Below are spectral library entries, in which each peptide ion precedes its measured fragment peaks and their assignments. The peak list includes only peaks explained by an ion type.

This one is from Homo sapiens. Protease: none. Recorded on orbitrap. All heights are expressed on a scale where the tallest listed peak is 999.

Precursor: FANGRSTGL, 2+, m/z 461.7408
120.081 : 999 [imm(F)]; 132.102 : 44 [y1]; 189.124 : 30 [y2]; 191.118 : 268 [a2]; 219.113 : 67 [b2];
328.174 : 24 [int. NGR]; 399.211 : 12 [int. ANGR]; 533.305 : 14 [y5]; 590.327 : 124 [y6]; 686.360 : 24 [y7-H2O];
687.344 : 70 [y7-NH3]; 704.370 : 651 [y7]; 757.398 : 15 [y8-H2O]; 758.382 : 69 [y8-NH3]; 763.387 : 18 [a8];
775.408 : 486 [y8]; 791.380 : 28 [b8]
Chance of being right: 99%